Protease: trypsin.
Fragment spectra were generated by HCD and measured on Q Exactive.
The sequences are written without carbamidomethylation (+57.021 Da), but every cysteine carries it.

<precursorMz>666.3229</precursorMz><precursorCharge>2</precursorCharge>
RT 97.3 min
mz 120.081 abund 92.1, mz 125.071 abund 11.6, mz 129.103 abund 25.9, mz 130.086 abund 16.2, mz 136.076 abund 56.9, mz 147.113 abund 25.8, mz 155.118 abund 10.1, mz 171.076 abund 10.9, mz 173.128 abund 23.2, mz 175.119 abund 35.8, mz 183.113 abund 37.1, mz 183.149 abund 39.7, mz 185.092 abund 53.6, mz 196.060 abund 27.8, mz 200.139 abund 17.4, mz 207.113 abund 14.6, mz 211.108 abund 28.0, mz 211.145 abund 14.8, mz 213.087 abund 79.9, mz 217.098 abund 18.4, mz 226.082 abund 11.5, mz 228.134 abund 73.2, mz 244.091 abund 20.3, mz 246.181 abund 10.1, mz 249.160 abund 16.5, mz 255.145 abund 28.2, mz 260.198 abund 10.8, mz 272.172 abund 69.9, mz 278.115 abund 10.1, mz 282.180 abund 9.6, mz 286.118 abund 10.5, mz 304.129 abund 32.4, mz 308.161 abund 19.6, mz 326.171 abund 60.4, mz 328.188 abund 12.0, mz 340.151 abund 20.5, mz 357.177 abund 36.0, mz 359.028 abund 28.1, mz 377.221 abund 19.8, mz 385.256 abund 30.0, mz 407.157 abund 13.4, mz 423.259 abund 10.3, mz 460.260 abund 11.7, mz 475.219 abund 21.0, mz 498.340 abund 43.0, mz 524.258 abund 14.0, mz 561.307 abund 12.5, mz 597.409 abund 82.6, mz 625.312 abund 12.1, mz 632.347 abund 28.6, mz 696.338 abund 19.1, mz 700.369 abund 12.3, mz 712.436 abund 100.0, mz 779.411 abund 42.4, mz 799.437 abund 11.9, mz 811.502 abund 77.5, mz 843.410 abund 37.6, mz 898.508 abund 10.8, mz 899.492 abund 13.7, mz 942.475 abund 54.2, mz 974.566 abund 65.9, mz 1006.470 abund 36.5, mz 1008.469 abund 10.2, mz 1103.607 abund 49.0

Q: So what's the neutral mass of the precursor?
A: From (m/z − 1.00728) × 2 we get 1330.631 Da.

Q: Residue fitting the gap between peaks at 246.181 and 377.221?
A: The gap comes to 131.040. The residue that fits is methionine (M), residue mass 131.040.

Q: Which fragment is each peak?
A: 147.113 -> y1 | 246.181 -> y2 | 377.221 -> y3 | 524.258 -> y4 | 625.312 -> y5 | 696.338 -> y6 | 843.410 -> y7 | 1006.470 -> y8 | 213.087 -> b2 | 326.171 -> b3 | 129.103 -> y1-H2O | 130.086 -> y1-NH3 | 460.260 -> y4-CH4SO | 561.307 -> y5-CH4SO | 632.347 -> y6-CH4SO | 779.411 -> y7-CH4SO | 942.475 -> y8-CH4SO | 308.161 -> b3-H2O | 185.092 -> a2 | 120.081 -> immonium F | 136.076 -> immonium Y

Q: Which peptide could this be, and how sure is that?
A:
#1 DPIYFATM(ox)MVK, fairly confident, 90%
#2 DPIYFATMM(ox)VK, doubtful, 5%
The fragments leave the site open.
Likely also present: LNEYVDVLIPR/2 at m/z 665.87, with 175.119 -> y1 | 228.134 -> b2 | 272.172 -> y2 | 357.177 -> b3 | 385.256 -> y3 | 498.340 -> y4 | 597.409 -> y5 | 712.436 -> y6 | 811.502 -> y7 | 974.566 -> y8 | 1103.607 -> y9